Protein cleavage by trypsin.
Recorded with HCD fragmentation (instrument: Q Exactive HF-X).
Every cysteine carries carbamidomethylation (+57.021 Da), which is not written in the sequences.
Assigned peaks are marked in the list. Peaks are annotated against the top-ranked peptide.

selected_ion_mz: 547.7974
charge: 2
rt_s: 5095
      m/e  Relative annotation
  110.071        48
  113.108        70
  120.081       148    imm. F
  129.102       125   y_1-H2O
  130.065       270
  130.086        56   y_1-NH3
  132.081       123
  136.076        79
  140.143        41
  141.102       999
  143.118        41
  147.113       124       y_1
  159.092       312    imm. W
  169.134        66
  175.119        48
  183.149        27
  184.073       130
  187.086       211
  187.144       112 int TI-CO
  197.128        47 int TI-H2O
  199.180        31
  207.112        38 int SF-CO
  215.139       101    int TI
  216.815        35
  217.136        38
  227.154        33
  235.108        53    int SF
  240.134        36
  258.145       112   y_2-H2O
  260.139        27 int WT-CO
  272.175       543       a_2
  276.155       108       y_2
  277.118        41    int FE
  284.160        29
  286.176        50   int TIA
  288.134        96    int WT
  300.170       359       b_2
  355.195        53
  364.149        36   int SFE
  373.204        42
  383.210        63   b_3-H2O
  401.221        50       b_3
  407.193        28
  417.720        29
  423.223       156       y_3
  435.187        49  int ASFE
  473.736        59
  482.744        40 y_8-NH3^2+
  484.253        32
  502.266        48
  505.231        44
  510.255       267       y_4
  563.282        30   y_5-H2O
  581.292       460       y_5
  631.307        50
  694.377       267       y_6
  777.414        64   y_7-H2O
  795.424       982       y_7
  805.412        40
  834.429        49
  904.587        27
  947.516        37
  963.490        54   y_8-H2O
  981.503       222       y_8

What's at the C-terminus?
Lysine (K)

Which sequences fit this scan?
IWTIASFEK
Chance of being right: 99%

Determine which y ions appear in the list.
y1, y2, y3, y4, y5, y6, y7 and y8.

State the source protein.
Predicted dioxygenase (A0A0F7SMH8), residues 423 to 431.